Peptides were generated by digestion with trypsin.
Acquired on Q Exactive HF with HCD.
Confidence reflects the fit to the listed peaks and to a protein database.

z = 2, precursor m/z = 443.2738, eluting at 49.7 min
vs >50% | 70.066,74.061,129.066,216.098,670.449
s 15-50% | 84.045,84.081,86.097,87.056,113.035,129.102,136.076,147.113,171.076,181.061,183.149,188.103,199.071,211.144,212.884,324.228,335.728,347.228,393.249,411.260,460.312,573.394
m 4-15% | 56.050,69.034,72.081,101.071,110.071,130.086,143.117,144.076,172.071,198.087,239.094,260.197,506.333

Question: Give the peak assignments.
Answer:
| m/z | ion |
|---|---|
| 70.07 | imm(P) |
| 74.06 | a1 |
| 84.08 | imm(K-17) |
| 86.10 | imm(L/I) |
| 87.06 | imm(N) |
| 129.10 | y1-18 |
| 130.09 | y1-17 |
| 147.11 | y1 |
| 183.15 | internal-PI-28 |
| 188.10 | a2 |
| 198.09 | b2-18 |
| 199.07 | b2-17 |
| 211.14 | internal-PI |
| 216.10 | b2 |
| 260.20 | y2 |
| 324.23 | internal-PII |
| 335.73 | y6^2 |
| 347.23 | y3 |
| 411.26 | internal-PIIS |
| 460.31 | y4 |
| 573.39 | y5 |
| 670.45 | y6 |

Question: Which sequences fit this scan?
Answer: TNPIISLK
ID confidence: 0.99
Alternatives: none

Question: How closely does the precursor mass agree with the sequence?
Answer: The deviation from the calculated m/z of 443.2738 is -0.1 ppm.

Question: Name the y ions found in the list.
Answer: y1, y2, y3, y4, y5 and y6.

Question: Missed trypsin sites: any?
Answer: Zero missed sites.